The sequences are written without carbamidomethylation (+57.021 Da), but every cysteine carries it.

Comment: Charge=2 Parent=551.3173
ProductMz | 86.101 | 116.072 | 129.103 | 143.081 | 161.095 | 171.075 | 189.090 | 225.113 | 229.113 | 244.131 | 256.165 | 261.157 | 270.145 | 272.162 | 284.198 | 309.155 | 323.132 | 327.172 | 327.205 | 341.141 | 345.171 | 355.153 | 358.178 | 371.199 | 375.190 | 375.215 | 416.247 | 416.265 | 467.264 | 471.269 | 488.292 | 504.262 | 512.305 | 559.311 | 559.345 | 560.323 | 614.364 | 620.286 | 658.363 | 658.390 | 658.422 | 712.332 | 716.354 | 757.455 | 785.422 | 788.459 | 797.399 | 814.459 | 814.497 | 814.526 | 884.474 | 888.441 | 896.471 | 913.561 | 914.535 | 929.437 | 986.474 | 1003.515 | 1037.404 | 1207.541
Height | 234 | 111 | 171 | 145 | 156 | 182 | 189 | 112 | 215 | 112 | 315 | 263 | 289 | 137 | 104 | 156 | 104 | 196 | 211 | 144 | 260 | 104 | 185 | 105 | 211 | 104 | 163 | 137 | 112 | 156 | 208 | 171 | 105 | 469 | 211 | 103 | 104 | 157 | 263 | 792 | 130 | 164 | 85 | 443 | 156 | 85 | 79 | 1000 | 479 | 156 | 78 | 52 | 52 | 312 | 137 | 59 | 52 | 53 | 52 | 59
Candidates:
- STVGVVALNNK [99%]
PTMs: none; Molecular formula: C47H84N14O16; Theoretical neutral mass: 1100.6190 Da; Precursor mass error: +1.0 ppm; Intensity explained: 43%; Backbone bonds with an ion: 6 of 10; From protein: Kelch-like protein 4 (KLHL4, Q9C0H6); Protein positions: 561-571
Labelled peaks: y1-18 at 129.10; a2 at 161.10; b2-18 at 171.08; b2 at 189.09; y2-17 at 244.13; internal VGV at 256.17; y2 at 261.16; b3-18 at 270.15; internal VAL at 284.20; b4-18 at 327.17; internal GVVA at 327.21; b4 at 345.17; y3-17 at 358.18; y4 at 488.29; y5 at 559.31; y6 at 658.39; y7 at 757.46; y9 at 913.56

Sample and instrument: The sample derives from Homo sapiens. Tryptic peptides from 4 µg cell lysate, injected onto 2 m monolithic silica C18 capillary column (100 µm i.d.), 8 h gradient at 500 nL/min, TripleTOF 5600. Conditions of this sample: material: induced pluripotent stem cells; strain: 32R1-P32. enzyme=trypsin. Spectra were acquired on TripleTOF 5600.